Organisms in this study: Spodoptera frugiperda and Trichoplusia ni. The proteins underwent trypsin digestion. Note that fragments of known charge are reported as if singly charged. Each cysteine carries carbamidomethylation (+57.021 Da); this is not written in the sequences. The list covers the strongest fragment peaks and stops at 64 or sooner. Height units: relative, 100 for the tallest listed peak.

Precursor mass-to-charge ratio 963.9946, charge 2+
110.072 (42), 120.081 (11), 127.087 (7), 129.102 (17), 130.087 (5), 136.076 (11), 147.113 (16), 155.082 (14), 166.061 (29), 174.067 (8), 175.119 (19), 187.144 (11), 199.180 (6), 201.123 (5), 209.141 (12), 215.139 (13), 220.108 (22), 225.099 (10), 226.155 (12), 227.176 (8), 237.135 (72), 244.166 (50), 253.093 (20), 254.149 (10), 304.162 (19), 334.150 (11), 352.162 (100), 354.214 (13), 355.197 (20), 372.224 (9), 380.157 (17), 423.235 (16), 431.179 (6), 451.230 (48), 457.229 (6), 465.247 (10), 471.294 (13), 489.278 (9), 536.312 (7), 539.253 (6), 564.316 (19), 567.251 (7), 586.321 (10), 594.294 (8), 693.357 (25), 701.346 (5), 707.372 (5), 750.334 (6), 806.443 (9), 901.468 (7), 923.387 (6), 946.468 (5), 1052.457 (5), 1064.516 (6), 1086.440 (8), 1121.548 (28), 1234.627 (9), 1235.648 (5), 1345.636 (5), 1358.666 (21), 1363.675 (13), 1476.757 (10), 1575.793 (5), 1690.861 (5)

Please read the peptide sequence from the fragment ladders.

The precursor sits at m/z 963.9946 with charge 2+, so the neutral mass is 1925.975 Da.

y series, reading in from the C-terminus, initial value water plus a proton (19.018):
y1 147.113: +128.095 = K
y2 244.166: +97.053 = P
y3 372.224: +128.058 = Q
y4 471.294: +99.070 = V
y5 586.321: +115.027 = D
y6 701.346: +115.025 = D
y8 901.468: +200.122 = a gap that could be L/I + S, or T + V
y10 1121.548: +220.080 = a gap that could be G + Y
y11 1234.627: +113.079 = L/I
y12 1363.675: +129.048 = E
y13 1476.757: +113.082 = L/I
y15 1690.861: +214.104 = a gap that could be D + V
From the end of the y ladder to the whole peptide (MH+): 236.12 = a gap that could be H + V

b series from the N-terminal end, starting value H+ (1.007):
b2 237.135: +236.128 = a gap that could be H + V
b3 352.162: +115.027 = D
b4 451.230: +99.068 = V
b5 564.316: +113.086 = L/I
b6 693.357: +129.041 = E
b7 806.443: +113.086 = L/I

Together the steps give <gap 236.128>DVLEL<gap 220.080><gap 200.122>DDVQPK, with each open stretch written as its mass. L is written for L/I.

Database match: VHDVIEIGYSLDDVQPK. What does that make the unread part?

236.128 = VH (calculated 236.127)
220.080 = GY (calculated 220.085)
200.122 = SL (calculated 200.116)
Its calculated mass is 1925.973 Da, and the precursor gives 1925.975.

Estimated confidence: firm
Peaks accounted for:
  147.113 y1
  244.166 y2
  372.224 y3
  471.294 y4
  586.321 y5
  701.346 y6
  901.468 y8
  1121.548 y10
  1234.627 y11
  1363.675 y12
  1476.757 y13
  1690.861 y15
  237.135 b2
  352.162 b3
  451.230 b4
  564.316 b5
  693.357 b6
  806.443 b7
  129.102 y1-H2O
  130.087 y1-NH3
  226.155 y2-H2O
  354.214 y3-H2O
  355.197 y3-NH3
  334.150 b3-H2O
  209.141 a2
  423.235 a4
  201.123 int(SL)
  225.099 int(HD-CO)
  253.093 int(HD)
  431.179 int(SLDD)
  457.229 int(DVIE)
  465.247 int(HDVI)
  110.072 imm(H)
  136.076 imm(Y)